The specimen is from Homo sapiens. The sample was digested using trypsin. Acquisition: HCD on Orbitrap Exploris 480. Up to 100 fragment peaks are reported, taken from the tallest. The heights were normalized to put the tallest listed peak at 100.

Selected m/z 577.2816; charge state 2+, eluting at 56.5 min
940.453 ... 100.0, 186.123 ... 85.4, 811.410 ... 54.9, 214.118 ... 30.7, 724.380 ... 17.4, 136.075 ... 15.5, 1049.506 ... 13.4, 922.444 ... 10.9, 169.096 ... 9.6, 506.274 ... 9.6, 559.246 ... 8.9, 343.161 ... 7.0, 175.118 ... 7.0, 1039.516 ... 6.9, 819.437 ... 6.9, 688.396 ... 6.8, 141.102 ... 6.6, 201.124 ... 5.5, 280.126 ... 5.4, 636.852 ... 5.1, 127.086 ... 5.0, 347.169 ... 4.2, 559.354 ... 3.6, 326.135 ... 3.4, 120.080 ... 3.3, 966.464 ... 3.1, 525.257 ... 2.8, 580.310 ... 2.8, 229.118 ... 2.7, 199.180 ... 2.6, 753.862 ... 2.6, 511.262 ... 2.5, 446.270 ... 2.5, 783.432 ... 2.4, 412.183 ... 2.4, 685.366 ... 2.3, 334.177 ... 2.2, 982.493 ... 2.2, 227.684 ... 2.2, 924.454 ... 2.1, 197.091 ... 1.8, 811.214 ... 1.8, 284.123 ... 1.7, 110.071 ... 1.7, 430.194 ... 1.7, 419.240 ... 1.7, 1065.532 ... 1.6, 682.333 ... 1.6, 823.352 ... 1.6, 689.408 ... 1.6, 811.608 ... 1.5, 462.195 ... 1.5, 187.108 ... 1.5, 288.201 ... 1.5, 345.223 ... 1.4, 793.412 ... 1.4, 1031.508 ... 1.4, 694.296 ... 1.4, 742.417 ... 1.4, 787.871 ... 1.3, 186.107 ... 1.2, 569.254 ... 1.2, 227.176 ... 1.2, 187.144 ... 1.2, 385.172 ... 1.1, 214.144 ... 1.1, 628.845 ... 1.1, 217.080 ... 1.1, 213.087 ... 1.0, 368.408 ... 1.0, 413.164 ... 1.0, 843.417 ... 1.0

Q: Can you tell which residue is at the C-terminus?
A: R = arginine.

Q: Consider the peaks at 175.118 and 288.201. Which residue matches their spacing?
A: Spacing 113.083 -> leucine or isoleucine (L/I), residue mass 113.084.

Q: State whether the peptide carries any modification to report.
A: None to report.

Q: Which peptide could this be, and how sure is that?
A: NVESFASMLR (very likely)

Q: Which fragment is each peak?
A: 175.12 [y1], 288.20 [y2], 419.24 [y3], 506.27 [y4], 724.38 [y6], 811.41 [y7], 940.45 [y8], 1039.52 [y9], 214.12 [b2], 343.16 [b3], 430.19 [b4], 922.44 [y8-18], 511.26 [y9-18^2+], 197.09 [b2-17], 326.14 [b3-17], 412.18 [b4-18], 413.16 [b4-17], 559.25 [b5-18], 186.12 [a2], 201.12 [int(VE-28)], 217.08 [int(ES)], 229.12 [int(VE)], 120.08 [Imm-F]

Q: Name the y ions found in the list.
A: y1, y2, y3, y4, y6, y7, y8 and y9.